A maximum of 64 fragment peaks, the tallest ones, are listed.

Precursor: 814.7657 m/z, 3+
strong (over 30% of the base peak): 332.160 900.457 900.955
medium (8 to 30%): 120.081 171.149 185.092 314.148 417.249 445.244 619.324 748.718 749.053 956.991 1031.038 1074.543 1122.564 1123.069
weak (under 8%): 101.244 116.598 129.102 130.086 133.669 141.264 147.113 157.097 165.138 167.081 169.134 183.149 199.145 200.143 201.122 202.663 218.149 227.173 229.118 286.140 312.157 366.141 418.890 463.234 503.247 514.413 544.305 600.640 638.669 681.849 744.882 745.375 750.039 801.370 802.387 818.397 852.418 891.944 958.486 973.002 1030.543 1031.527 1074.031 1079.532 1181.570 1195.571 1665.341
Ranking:
  VVPSFLPVDQGGSLVGRN(deam)GVGGMAK, probability 0.85
Formula: C107H176N30O33S | Calculated mass: 2441.2737 Da | Precursor mass error: +0.7 ppm | Protein match: Desmoglein-2 (DSG2, Q14126) | Protein's organism: Homo sapiens | Precursor neutral mass: 2441.275 Da | Residues the ladder does not order: P7-V8, Q10-N18, G19-V20, G21-M23
Peak labels:
- y19(2+) isotope, 900.955
- y19(2+), 900.457
- y3-NH3, 332.160
- y23(2+) isotope, 1123.069
- y23(3+) isotope, 749.053
- a2, 171.149
- int PSFL, 445.244
- int PS, 185.092
- imm. F, 120.081
- y21(2+) isotope, 1031.038
- y7, 619.324
- y23(3+), 748.718
- y20(2+), 956.991
- y23(2+), 1122.564
- y16(2+), 744.882
- y19-NH3(2+), 891.944
- int VG, 157.097
- b2, 199.145
- int PS-H2O, 167.081
- y17(2+), 802.387
- y21(2+), 1030.543
- y22(2+), 1074.031
- y1, 147.113
- y5, 463.234
- int PVD, 312.157
- y2, 218.149
- y1-NH3, 130.086
- y1-H2O, 129.102
- y2-NH3, 201.122

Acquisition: The sample material stems from Homo sapiens. Experimental condition: method: Q Exactive, LC-MS/MS. The proteins had been digested by trypsin. Fragmentation was done with HCD.